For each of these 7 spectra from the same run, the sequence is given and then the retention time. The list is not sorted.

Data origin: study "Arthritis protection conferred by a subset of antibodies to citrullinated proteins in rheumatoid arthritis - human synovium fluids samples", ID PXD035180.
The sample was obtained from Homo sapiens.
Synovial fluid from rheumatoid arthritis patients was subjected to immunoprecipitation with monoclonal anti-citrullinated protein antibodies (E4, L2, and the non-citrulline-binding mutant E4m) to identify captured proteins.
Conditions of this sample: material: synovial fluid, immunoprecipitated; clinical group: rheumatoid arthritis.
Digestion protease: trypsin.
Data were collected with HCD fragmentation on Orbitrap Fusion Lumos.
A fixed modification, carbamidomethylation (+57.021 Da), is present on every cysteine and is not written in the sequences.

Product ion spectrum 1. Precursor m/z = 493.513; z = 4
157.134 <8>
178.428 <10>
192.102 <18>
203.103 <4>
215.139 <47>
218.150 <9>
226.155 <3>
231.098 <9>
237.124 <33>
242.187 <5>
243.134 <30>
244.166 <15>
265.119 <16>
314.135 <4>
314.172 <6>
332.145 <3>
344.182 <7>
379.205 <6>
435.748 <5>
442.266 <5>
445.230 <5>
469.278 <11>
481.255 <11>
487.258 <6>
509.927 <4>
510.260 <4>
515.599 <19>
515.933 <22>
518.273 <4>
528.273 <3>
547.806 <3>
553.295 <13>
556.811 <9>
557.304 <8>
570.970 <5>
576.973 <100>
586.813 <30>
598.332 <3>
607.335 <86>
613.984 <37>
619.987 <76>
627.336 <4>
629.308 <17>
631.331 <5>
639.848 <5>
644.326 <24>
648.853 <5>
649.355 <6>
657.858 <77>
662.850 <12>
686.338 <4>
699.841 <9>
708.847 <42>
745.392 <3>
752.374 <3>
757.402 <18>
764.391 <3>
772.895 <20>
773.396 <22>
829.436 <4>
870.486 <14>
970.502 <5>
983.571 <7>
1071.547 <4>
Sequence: LEALKEN[+0.9840]GGARLAEYHAK
Match probability: 99%
Annotation: {"215.139": "a2", "218.150": "y2", "242.187": "int(LK)", "243.134": "b2", "314.172": "b3", "442.266": "int(EALK)", "515.599": "y14 3+", "515.933": "y14 3+ isotope", "518.273": "y4", "553.295": "y15 3+", "576.973": "y16 3+", "586.813": "y11 2+", "619.987": "y17 3+", "629.308": "y5-H2O", "644.326": "y12 2+", "699.841": "y13-H2O 2+", "708.847": "y13 2+", "772.895": "y14 2+", "773.396": "y14 2+ isotope", "829.436": "y15 2+"}
Elution time: 33.1 minutes

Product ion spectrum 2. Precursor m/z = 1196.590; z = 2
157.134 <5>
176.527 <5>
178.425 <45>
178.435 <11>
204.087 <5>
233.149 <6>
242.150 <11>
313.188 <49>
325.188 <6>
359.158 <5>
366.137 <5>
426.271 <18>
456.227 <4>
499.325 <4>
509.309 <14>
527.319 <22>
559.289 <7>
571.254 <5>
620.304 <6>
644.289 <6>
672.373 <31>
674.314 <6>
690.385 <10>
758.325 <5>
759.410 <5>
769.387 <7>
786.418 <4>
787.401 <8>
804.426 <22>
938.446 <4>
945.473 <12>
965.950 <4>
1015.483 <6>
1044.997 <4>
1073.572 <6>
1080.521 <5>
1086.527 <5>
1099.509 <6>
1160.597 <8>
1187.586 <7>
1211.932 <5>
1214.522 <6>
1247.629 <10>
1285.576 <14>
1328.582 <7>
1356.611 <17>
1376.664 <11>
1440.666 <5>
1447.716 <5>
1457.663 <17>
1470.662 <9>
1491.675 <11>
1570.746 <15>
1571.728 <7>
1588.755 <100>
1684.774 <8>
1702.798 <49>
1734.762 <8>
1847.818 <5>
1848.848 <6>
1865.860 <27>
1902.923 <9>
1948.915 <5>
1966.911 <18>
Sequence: AIQLTYNPDESSKPNMIDAATL
Match probability: 99%
Annotation: {"157.134": "a2", "233.149": "y2", "242.150": "int(IQ)", "313.188": "b3", "359.158": "int(DAAT)", "426.271": "b4", "456.227": "int(PNMI)", "499.325": "a5", "509.309": "b5-H2O", "527.319": "b5", "571.254": "int(PNMID)", "644.289": "int(PDESSK)", "672.373": "b6-H2O", "690.385": "b6", "786.418": "b7-H2O", "787.401": "b7-NH3", "804.426": "b7", "945.473": "y9", "1044.997": "b19 2+", "1073.572": "y10", "1080.521": "b20 2+", "1160.597": "y11", "1187.586": "prec-H2O 2+", "1247.629": "y12", "1376.664": "y13", "1447.716": "b13", "1570.746": "y15-H2O", "1571.728": "y15-NH3", "1588.755": "y15", "1684.774": "y16-H2O", "1702.798": "y16", "1848.848": "y17-NH3", "1865.860": "y17", "1902.923": "b17", "1948.915": "y18-H2O", "1966.911": "y18"}
Elution time: 77.3 minutes

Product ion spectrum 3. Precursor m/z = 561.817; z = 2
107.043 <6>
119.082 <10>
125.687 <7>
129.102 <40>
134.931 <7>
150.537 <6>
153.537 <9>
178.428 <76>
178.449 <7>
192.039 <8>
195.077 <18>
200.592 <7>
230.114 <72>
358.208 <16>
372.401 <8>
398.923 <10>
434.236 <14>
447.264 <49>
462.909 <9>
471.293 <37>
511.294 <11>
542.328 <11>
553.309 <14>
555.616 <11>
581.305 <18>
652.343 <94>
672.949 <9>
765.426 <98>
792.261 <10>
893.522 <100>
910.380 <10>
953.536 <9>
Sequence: TQKIAFSATR
Match probability: 99%
Annotation: {"230.114": "b2", "358.208": "b3", "434.236": "y4", "447.264": "y8 2+", "471.293": "b4", "511.294": "y9 2+", "542.328": "b5", "553.309": "prec-NH3 2+", "581.305": "y5", "652.343": "y6", "765.426": "y7", "893.522": "y8"}
Elution time: 24.3 minutes

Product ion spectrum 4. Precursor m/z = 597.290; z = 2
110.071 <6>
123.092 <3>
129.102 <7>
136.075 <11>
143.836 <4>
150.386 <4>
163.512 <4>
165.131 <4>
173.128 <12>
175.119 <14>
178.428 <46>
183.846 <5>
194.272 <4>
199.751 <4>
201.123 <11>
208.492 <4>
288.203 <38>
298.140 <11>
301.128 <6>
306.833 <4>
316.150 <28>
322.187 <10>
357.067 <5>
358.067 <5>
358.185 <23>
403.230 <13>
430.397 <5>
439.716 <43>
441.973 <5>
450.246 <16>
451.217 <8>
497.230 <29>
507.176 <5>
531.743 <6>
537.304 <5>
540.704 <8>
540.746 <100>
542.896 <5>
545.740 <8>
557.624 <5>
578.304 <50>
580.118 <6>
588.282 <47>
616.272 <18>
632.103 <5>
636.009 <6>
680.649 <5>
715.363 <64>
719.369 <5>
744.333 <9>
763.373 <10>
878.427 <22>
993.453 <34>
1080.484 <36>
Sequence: ISDYHQQFR
Match probability: 99%
Annotation: {"110.071": "Imm-H", "136.075": "Imm-Y", "173.128": "a2", "175.119": "y1", "201.123": "b2", "298.140": "b3-H2O", "301.128": "int(YH)", "316.150": "b3", "322.187": "y2", "358.185": "y5 2+", "439.716": "y6 2+", "450.246": "y3", "497.230": "y7 2+", "531.743": "y8-H2O 2+", "540.746": "y8 2+", "578.304": "y4", "588.282": "prec-H2O 2+", "616.272": "b5", "715.363": "y5", "744.333": "b6", "878.427": "y6", "993.453": "y7", "1080.484": "y8"}
Elution time: 31.8 minutes

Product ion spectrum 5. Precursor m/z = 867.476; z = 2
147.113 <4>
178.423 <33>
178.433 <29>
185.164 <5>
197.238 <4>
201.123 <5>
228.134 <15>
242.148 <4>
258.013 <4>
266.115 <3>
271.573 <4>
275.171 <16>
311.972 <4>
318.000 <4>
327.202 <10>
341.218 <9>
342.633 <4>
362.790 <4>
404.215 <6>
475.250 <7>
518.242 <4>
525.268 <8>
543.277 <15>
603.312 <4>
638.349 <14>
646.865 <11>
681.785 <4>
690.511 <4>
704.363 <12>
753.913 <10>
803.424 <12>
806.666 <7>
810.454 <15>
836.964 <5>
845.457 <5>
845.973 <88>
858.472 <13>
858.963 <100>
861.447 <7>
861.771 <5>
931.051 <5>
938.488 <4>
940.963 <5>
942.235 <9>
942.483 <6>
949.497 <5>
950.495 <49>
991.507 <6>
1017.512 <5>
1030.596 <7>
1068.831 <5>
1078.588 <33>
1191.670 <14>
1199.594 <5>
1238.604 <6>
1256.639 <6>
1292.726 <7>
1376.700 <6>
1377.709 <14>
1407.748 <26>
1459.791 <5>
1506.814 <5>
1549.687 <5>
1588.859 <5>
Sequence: [+43.0058]-ALVDTLKFVTQAEGAK
Match probability: 85%
Annotation: {"147.113": "y1", "201.123": "y2-NH3", "228.134": "b2", "275.171": "y3", "327.202": "b3", "404.215": "y4", "475.250": "y5", "525.268": "b5-H2O", "543.277": "b5", "603.312": "y6", "638.349": "b6-H2O", "646.865": "y12 2+", "704.363": "y7", "753.913": "y14 2+", "803.424": "y8", "810.454": "y15 2+", "858.472": "prec-H2O 2+", "858.963": "prec-NH3 2+", "950.495": "y9", "1030.596": "b9", "1078.588": "y10", "1191.670": "y11", "1292.726": "y12", "1407.748": "y13", "1459.791": "b13", "1506.814": "y14"}
Elution time: 94.9 minutes

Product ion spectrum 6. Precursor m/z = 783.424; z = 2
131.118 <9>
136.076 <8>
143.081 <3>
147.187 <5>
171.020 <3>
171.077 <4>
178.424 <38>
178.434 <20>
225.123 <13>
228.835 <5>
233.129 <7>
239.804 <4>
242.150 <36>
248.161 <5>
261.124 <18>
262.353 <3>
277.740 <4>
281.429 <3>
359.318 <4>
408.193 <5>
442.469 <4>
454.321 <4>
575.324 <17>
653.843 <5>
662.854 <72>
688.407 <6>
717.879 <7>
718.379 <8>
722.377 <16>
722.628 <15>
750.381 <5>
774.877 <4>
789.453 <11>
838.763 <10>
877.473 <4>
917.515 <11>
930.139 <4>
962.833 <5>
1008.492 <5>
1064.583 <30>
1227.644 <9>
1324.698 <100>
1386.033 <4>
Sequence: LQPYFQTLPVMTK
Match probability: 99%
Annotation: {"136.076": "Imm-Y", "225.123": "b2-NH3", "233.129": "int(PY-CO)", "242.150": "b2", "248.161": "y2", "261.124": "int(PY)", "408.193": "int(PYF)", "575.324": "y5", "653.843": "y11-H2O 2+", "662.854": "y11 2+", "688.407": "y6", "717.879": "y12-H2O 2+", "718.379": "y12-H2O 2+ isotope", "750.381": "int(PYFQTL)", "789.453": "y7", "917.515": "y8", "1064.583": "y9", "1227.644": "y10", "1324.698": "y11"}
Elution time: 74.5 minutes

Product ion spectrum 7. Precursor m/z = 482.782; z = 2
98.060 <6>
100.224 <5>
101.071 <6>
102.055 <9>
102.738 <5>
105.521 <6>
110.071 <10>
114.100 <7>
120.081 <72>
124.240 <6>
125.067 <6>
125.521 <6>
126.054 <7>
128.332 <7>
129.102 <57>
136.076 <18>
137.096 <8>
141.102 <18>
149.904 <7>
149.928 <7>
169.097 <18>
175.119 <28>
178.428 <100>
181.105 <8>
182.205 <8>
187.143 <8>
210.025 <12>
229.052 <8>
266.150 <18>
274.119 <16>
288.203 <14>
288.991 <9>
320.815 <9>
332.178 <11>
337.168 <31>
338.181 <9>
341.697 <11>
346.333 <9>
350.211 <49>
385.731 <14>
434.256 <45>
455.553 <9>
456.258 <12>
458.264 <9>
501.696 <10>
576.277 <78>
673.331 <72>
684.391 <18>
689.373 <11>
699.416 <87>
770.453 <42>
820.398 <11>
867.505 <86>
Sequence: PPAPNSLIR
Match probability: 99%
Annotation: {"175.119": "y1", "266.150": "b3", "288.203": "y2", "341.697": "y6-NH3 2+", "350.211": "y6 2+", "385.731": "y7 2+", "434.256": "y8 2+", "699.416": "y6", "770.453": "y7", "867.505": "y8"}
Elution time: 30.9 minutes